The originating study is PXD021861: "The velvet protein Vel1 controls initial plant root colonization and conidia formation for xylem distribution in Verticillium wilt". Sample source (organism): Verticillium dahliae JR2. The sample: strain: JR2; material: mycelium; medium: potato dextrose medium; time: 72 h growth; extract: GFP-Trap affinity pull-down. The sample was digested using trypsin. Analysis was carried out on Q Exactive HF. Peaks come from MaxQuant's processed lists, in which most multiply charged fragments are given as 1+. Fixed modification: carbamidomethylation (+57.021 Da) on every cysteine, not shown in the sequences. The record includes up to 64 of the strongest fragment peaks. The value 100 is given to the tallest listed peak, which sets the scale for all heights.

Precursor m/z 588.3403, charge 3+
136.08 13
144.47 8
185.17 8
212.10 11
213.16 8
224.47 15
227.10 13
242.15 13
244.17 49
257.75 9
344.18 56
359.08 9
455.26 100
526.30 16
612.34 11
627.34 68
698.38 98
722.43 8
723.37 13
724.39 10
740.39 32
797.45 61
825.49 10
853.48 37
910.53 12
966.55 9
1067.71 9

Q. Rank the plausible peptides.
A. LQELGGAALIVATAPNPK [99%]

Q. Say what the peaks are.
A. 455.26 = y4; 698.38 = y7; 627.34 = y6; 797.45 = y8; 244.17 = y2; 853.48 = b9; 740.39 = b8; 526.30 = y5; 242.15 = b2; 723.37 = b8-NH3; 910.53 = y9; 212.10 = int. PN; 966.55 = b10

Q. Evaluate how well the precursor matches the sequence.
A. That is an error of +0.1 ppm, since the calculated m/z is 588.3402.

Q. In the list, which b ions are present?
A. b2, b8, b9 and b10.

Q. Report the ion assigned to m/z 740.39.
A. At m/z 740.39: b8, corresponding to the first 8 residues (LQELGGAA), charge 1+.